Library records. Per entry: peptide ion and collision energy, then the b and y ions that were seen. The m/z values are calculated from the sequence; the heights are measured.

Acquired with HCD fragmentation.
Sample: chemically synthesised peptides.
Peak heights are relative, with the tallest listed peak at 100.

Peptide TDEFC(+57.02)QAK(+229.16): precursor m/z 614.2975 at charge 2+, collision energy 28
BEGIN PEAKS
217.082=36 "b2"
346.124=68 "b3"
368.205=22 "y4^2"
376.276=71 "y1"
441.739=16 "y5^2"
447.313=100 "y2"
493.193=21 "b4"
506.260=4 "y6^2"
575.371=85 "y3"
653.224=9 "b5"
735.402=77 "y4"
852.319=4 "b7"
882.471=20 "y5"
END PEAKS

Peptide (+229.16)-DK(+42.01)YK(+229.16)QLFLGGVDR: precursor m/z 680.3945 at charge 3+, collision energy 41
BEGIN PEAKS
175.119=100 "y1"
290.146=5 "y2"
345.197=29 "b1"
389.214=3 "y3"
446.236=4 "y4"
503.257=15 "y5"
515.303=19 "b2"
518.316=10 "b4^2"
582.345=17 "b5^2"
616.341=11 "y6"
638.887=11 "b6^2"
678.366=7 "b3"
681.409=17 "y10^2"
712.421=4 "b7^2"
763.410=10 "y7"
768.963=1 "b8^2"
825.985=1 "b10^2"
876.494=5 "y8"
933.032=1 "b12^2"
1004.552=3 "y9"
END PEAKS

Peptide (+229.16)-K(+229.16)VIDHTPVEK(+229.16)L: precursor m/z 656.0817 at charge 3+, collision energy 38
BEGIN PEAKS
294.218=2 "b1^2"
343.752=7 "b2^2"
400.294=5 "b3^2"
407.765=6 "y5^2"
457.807=100 "b4^2"
489.360=10 "y2"
526.337=37 "b5^2"
576.861=25 "b6^2"
587.428=4 "b1"
618.402=14 "y3"
674.921=1 "b8^2"
686.497=3 "b2"
717.471=6 "y4"
739.443=1 "b9^2"
799.581=3 "b3"
814.524=60 "y5"
914.608=12 "b4"
915.571=7 "y6"
1051.666=3 "b5"
1052.630=8 "y7"
1152.714=2 "b6"
1167.657=1 "y8"
END PEAKS